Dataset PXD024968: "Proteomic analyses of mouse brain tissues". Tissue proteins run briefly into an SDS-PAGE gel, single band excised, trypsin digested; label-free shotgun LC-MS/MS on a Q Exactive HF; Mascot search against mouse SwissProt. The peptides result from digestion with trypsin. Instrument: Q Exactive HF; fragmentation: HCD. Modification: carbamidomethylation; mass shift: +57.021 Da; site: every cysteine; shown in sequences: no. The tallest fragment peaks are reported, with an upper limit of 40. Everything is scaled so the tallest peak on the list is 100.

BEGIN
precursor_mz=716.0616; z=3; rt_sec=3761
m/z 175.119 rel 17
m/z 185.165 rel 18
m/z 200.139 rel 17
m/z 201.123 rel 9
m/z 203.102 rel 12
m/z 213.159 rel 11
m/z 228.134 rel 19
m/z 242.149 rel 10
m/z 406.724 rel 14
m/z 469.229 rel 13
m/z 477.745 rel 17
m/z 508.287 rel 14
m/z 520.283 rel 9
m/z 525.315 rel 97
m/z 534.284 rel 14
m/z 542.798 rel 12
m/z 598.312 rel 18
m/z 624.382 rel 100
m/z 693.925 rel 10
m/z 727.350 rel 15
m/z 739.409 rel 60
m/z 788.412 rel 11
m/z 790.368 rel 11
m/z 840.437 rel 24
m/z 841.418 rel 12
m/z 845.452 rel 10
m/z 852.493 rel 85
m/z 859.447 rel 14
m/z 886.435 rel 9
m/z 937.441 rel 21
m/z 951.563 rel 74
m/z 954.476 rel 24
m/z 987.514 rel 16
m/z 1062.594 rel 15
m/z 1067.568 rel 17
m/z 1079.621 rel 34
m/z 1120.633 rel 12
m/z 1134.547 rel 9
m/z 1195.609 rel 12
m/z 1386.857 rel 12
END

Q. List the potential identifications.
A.
1. HGKAEGFINLQVIDVPGPVR 99%

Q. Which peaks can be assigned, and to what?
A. [(624.382, "y6"), (525.315, "y5"), (852.493, "y8"), (951.563, "y9"), (739.409, "y7"), (1079.621, "y10"), (840.437, "b8"), (954.476, "b9"), (228.134, "int. IN"), (598.312, "b11²⁺"), (185.165, "int. VI-CO"), (200.139, "int. KA"), (477.745, "b9²⁺"), (1067.568, "b10"), (175.119, "y1"), (1062.594, "y10-NH3"), (727.350, "b7"), (534.284, "b10²⁺"), (508.287, "y5-NH3"), (469.229, "b9-NH3²⁺"), (213.159, "int. VI"), (242.149, "int. LQ")]

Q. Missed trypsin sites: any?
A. 1 altogether: after K3.